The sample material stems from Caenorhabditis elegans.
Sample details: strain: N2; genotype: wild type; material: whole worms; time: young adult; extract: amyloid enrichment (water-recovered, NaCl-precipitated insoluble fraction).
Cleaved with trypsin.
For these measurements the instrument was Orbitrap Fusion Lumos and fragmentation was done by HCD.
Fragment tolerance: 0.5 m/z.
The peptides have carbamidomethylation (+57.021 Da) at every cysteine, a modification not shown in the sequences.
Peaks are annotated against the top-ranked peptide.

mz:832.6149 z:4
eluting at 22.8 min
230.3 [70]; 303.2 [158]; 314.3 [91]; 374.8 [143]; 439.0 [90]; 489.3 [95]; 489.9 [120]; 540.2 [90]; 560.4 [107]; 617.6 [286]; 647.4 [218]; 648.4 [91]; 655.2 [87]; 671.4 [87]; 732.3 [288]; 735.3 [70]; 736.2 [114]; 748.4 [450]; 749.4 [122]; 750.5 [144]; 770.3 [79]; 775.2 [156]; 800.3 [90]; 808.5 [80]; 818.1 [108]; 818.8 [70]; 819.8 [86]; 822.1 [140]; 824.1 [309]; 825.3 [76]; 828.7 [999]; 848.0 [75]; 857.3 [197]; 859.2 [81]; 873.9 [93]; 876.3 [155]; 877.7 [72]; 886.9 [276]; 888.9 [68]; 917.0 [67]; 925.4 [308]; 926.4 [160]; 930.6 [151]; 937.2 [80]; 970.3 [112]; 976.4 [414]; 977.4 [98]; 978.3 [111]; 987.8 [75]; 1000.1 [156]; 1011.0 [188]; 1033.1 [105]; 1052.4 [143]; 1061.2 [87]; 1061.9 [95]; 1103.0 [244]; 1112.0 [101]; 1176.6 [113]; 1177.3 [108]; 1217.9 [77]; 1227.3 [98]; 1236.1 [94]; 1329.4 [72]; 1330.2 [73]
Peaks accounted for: {"y2+": 303.2, "y6++": 374.8, "y7++": 439.0, "y8++": 489.3, "b5+": 540.2, "y4+": 560.4, "y15+++": 617.6, "y5+": 647.4, "y5+ isotope": 648.4, "y16+++ or y11++": 655.2, "b6+": 671.4, "y6+": 748.4, "y6+ isotope": 749.4, "y19+++": 770.3, "b13++": 808.5, "y14-H2O++": 848.0, "b7+ or y14++": 857.3, "y7+": 876.3, "y15++": 925.4, "b17++": 1061.2, "y20++": 1236.1, "y21++": 1329.4}
Sequence: MTVAHMWYDETIHECDTTETQTSQEKR
ID confidence: secure
Chemical formula: C138H211N39O51S3; Monoisotopic mass: 3326.4278 Da; Precursor error: +0.8 ppm; Matched intensity: 34%; Organism: Caenorhabditis elegans; Order taken from the database: M1-H5, D9-I12, E14-T17, T18-E19, Q24-E25, K26-R27